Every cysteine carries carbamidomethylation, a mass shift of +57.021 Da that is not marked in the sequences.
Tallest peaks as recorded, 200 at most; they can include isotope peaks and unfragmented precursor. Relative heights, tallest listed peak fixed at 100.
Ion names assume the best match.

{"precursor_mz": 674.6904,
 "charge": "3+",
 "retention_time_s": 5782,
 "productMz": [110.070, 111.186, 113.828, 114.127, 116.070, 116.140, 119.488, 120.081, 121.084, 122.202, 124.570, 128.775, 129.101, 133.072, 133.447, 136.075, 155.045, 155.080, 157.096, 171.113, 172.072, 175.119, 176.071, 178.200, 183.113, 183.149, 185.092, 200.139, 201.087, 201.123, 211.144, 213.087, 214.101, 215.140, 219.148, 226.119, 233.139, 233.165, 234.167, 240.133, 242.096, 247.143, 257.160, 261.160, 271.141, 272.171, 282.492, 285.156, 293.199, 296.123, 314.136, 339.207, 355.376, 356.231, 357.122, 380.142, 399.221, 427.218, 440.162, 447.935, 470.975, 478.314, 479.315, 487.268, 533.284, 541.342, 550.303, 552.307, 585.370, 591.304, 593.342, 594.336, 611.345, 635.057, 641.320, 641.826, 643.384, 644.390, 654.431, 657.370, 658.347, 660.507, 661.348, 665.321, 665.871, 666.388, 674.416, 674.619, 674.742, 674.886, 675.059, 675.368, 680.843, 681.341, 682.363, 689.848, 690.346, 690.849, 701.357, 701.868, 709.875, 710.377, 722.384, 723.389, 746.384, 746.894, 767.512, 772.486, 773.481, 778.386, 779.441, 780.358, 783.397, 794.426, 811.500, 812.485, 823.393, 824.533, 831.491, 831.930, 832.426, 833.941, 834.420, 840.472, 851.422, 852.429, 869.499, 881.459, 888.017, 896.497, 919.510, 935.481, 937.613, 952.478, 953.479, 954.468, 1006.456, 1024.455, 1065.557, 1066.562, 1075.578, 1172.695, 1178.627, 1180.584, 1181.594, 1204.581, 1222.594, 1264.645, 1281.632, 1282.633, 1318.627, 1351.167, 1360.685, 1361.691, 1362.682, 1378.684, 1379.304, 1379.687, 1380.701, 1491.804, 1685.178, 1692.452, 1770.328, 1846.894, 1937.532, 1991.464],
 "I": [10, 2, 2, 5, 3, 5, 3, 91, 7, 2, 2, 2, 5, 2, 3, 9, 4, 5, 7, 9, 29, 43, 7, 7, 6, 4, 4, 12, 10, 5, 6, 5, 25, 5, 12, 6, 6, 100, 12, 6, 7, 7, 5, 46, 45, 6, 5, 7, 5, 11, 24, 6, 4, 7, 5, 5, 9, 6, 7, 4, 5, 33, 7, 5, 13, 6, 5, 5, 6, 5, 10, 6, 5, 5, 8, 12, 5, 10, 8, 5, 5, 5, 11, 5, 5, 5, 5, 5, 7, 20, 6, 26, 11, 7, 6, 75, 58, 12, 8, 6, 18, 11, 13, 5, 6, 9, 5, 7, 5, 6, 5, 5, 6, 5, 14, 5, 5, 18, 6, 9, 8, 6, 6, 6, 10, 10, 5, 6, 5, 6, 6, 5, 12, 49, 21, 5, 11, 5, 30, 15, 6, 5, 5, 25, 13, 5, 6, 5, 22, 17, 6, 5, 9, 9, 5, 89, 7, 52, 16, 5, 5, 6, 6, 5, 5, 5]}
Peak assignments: y1 175.119; y3 478.314; y4 593.342; y5 722.384; y6 851.422; y7 952.478; y8 1065.557; y8++ 533.284; y9 1180.584; y10 1281.632; y10++ 641.320; y11 1378.684; y11++ 689.848; y12++ 746.384; y15++ 881.459; b2 261.160; y11-H2O 1360.685; y11-H2O++ 680.843; a2 233.165; internal VG-CO 129.101; internal VG 157.096; internal GN 172.072; internal LP-CO 183.149; internal LP 211.144; internal IT 215.140; internal FV-CO 219.148; internal FV 247.143; internal VGN 271.141; internal GNL 285.156; internal PTD-H2O 296.123; internal PTD 314.136; internal LPTD 427.218; immonium F 120.081; immonium F iso1 121.084; a2 iso1 234.167; y3 iso1 479.315; y10++ iso1 641.826; y11-H2O++ iso1 681.341; y11++ iso1 690.346; y11++ iso2 690.849; y5 iso1 723.389; y6 iso1 852.429; y7 iso1 953.479; y8 iso1 1066.562; y9 iso1 1181.594; y10 iso1 1282.633; y11-H2O iso1 1361.691; y11 iso1 1379.687; y11 iso2 1380.701
First choice: LFVGNLPTDITEEDFK(me2)R
ID confidence: very likely, 85%
Modified residues: dimethylation on K16
Elemental formula: C92H144N22O29
Calculated mass: 2021.0470 Da
Matched intensity: 60%
Bond coverage: 12 of 16
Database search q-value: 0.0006
Protein match: Paraspeckle component 1 (Pspc1, Q8R326)
Observed mass: 2021.049 Da

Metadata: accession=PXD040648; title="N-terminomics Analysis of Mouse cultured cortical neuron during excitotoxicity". Sample origin: Mus musculus. Experimental condition: strain: C57BL/6; material: primary cortical neurons (embryonic, 7 days in vitro); medium: neurobasal medium with B27; extract: N-terminal peptide enrichment (TAILS); fraction: fraction 2. Digestion protease: trypsin. Fragmentation: HCD; instrument: LTQ Orbitrap.